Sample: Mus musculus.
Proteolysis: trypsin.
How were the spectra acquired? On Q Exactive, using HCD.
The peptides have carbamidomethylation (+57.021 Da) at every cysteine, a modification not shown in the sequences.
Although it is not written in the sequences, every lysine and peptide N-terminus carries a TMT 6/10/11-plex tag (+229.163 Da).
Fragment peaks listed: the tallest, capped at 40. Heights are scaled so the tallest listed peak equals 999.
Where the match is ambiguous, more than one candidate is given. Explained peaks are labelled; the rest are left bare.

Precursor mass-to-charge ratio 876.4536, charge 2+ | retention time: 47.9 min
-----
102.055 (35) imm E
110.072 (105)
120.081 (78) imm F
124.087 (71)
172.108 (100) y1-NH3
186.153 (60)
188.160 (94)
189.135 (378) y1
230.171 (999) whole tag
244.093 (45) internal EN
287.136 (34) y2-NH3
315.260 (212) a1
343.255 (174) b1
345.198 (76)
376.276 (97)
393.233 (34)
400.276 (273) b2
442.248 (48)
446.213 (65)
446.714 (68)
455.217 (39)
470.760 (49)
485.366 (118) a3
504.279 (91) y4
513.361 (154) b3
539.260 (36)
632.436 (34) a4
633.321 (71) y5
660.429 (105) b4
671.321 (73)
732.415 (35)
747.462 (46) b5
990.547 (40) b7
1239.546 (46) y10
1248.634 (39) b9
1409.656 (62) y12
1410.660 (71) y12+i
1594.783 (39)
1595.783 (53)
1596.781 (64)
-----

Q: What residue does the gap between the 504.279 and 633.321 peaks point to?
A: The difference is 129.042, which corresponds to glutamate (E), residue mass 129.043.

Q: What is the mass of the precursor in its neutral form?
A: The value is 1750.893 Da, the product of (m/z − 1.00728) and 2.

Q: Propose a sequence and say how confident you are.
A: IGIFSENEEVTDR(me), probable, 90%

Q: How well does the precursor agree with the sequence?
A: Error in ppm: -0.8 (calculated m/z 876.4543).

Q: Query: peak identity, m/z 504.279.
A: The peak at m/z 504.279 belongs to y4, i.e. the last 4 residues (VTDR), charge 1+.

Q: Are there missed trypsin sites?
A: No missed sites.